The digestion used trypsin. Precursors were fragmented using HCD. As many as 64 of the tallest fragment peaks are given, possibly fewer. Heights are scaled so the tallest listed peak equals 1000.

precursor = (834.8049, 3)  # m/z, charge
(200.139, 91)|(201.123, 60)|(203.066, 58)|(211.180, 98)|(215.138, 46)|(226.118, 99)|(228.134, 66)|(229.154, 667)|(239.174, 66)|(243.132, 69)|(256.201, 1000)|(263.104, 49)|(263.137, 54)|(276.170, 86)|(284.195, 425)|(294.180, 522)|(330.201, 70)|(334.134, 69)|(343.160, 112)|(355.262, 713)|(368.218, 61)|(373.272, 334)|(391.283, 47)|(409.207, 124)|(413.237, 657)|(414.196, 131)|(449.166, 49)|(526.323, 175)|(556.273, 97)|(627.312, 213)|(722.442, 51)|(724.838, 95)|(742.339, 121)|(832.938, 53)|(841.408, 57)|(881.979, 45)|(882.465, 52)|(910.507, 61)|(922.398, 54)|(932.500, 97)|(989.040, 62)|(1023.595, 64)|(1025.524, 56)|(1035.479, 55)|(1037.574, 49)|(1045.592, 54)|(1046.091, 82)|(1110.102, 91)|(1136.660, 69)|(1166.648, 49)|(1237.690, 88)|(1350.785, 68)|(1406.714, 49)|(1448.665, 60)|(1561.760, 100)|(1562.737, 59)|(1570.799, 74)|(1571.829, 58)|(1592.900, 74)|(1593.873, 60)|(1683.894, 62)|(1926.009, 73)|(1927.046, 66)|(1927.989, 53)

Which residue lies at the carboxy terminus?
Residue: lysine (K).

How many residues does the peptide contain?
Residues: 22.

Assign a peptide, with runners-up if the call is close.
[+57.0215]-ILELLTVTRPNAVALVDAFDFK
Chance of being right: 0.90

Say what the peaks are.
256.201 -> a2; 413.237 -> b3; 294.180 -> y2; 284.195 -> b2; 627.312 -> y5; 526.323 -> b4; 409.207 -> y3; 742.339 -> y6; 932.500 -> y17(2+); 556.273 -> y4; 1110.102 -> y20(2+); 276.170 -> y2-18; 1046.091 -> y19(2+)+i; 243.132 -> LE internal; 989.040 -> y18(2+); 201.123 -> TV internal; 841.408 -> y7; 1025.524 -> y9; 1045.592 -> y19(2+); 722.442 -> b6-18; 449.166 -> DAFD internal; 1406.714 -> y13; 263.104 -> FD internal; 1166.648 -> y21(2+); 215.138 -> LT internal; 881.979 -> y16(2+)